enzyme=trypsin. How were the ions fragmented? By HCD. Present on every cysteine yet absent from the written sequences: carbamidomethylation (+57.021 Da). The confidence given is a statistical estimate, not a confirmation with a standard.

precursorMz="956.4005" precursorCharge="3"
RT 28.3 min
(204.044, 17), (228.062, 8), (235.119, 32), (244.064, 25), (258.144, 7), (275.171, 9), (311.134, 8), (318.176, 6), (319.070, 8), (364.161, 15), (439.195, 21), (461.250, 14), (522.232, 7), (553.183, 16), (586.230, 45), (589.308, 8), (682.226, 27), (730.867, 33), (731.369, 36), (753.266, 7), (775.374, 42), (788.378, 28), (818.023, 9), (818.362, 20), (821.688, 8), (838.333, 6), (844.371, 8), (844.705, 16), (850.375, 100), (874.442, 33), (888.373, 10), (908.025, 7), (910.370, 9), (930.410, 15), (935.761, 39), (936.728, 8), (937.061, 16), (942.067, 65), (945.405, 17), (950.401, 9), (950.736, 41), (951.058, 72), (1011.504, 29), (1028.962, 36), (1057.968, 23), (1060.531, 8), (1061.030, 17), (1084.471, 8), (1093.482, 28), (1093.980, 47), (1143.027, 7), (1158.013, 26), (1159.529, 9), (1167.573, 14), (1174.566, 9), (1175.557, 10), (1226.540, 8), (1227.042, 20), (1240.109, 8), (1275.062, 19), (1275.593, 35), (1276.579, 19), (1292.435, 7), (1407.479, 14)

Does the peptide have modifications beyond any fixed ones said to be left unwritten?
Yes. To be listed: carbamylation on the N-terminus.

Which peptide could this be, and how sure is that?
[+43.0058]-CDPHEATCYDDGKTYHVGEQWQK
Reliability: 0.85
Alternatives: something unlisted (confidence 0.15)

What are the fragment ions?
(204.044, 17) b1, (228.062, 8) unassigned, (235.119, 32) unassigned, (244.064, 25) unassigned, (258.144, 7) y2-NH3, (275.171, 9) y2, (311.134, 8) unassigned, (318.176, 6) unassigned, (319.070, 8) b2, (364.161, 15) internal PHE, (439.195, 21) internal HEAT, (461.250, 14) y3, (522.232, 7) unassigned, (553.183, 16) b4, (586.230, 45) unassigned, (589.308, 8) y4, (682.226, 27) b5, (730.867, 33) y12^2, (731.369, 36) y12^2 isotope, (753.266, 7) b6, (775.374, 42) y6, (788.378, 28) y13^2, (818.023, 9) y20^3, (818.362, 20) y20^3 isotope, (821.688, 8) unassigned, (838.333, 6) unassigned, (844.371, 8) unassigned, (844.705, 16) unassigned, (850.375, 100) y21^3, (874.442, 33) y7, (888.373, 10) unassigned, (908.025, 7) unassigned, (910.370, 9) unassigned, (930.410, 15) unassigned, (935.761, 39) unassigned, (936.728, 8) unassigned, (937.061, 16) unassigned, (942.067, 65) unassigned, (945.405, 17) unassigned, (950.401, 9) precursor-H2O^3, (950.736, 41) precursor-NH3^3, (951.058, 72) unassigned, (1011.504, 29) y8, (1028.962, 36) unassigned, (1057.968, 23) y17^2, (1060.531, 8) unassigned, (1061.030, 17) unassigned, (1084.471, 8) y18-H2O^2, (1093.482, 28) y18^2, (1093.980, 47) y18^2 isotope, (1143.027, 7) unassigned, (1158.013, 26) y19^2, (1159.529, 9) unassigned, (1167.573, 14) unassigned, (1174.566, 9) y9, (1175.557, 10) unassigned, (1226.540, 8) y20^2, (1227.042, 20) y20^2 isotope, (1240.109, 8) unassigned, (1275.062, 19) y21^2, (1275.593, 35) y10, (1276.579, 19) unassigned, (1292.435, 7) b10, (1407.479, 14) b11